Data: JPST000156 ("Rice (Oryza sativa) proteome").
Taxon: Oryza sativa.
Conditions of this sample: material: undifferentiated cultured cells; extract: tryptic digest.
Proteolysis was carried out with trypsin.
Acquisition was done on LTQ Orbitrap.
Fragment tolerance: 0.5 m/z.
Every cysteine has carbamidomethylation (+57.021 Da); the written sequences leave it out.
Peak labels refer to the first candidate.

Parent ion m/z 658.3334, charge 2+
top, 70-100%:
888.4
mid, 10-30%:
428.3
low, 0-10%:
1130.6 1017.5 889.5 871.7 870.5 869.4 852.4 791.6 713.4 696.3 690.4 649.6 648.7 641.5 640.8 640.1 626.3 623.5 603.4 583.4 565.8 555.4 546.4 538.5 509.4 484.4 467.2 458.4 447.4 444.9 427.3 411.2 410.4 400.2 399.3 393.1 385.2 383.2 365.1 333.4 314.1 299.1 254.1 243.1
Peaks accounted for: 888.4 -> y9, 428.3 -> b4, 1017.5 -> y10, 447.4 -> y4, 411.2 -> b4-NH3, 603.4 -> y6, 444.9 -> y9++, 565.8 -> y11++, 299.1 -> b3, 889.5 -> y9 isotope, 869.4 -> b9, 690.4 -> y7, 400.2 -> a4, 713.4 -> b7
Possible sequences:
  ANLEPTSGVNASR	high
Modifications: none
Chemical formula: C53H90N18O21
Error: -0.4 ppm
Explained intensity: 69%
Bonds covered: 6 of 12
Measured neutral mass: 1314.652 Da